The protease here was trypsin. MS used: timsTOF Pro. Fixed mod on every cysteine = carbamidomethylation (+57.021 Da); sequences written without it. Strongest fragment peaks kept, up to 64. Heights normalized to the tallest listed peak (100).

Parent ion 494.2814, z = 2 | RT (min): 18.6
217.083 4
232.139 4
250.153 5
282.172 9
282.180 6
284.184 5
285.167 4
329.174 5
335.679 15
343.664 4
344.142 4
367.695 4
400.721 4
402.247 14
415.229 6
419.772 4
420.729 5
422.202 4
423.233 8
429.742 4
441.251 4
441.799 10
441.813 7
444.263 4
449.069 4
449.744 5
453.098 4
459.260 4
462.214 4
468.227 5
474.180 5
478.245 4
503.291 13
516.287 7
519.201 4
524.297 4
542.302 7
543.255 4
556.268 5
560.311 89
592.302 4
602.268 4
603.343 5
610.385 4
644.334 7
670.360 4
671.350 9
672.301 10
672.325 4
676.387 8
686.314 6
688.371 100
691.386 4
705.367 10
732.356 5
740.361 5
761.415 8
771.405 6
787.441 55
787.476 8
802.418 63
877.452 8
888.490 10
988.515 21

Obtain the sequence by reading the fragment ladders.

With a charge of 2+, the precursor at m/z 494.2814 amounts to 986.548 Da as a neutral molecule.

The y ions, taken from the C-terminus, build up from water plus a proton (19.018):
y2 232.139: +213.121 = a gap (could be G + R, or N + V, in either order)
y4 402.247: +170.108 = a gap (could be A + V, or G + L/I, in either order)
y5 503.291: +101.044 = T
y6 560.311: +57.020 = G
y7 688.371: +128.060 = Q
y8 787.441: +99.070 = V
y9 888.490: +101.049 = T
Subtract the last y ion from the whole peptide (MH+): 99.07 = V

What the steps support is VTVQGT{170.108}{213.121}; they leave the rest open.

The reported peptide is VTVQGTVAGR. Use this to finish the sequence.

170.108 = VA (calculated 170.106)
213.121 = GR (calculated 213.123)
Whole peptide: calculated 986.551 Da, measured 986.548.

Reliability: 99%
Fragment assignments:
y7	688.371
y6	560.311
y8	787.441
y7-H2O(2+)	335.679
y4	402.247
y5	503.291
y9	888.490
y7-NH3	671.350
y6-H2O	542.302
b3-H2O	282.180
y7-H2O	670.360
y3-H2O	285.167
y2	232.139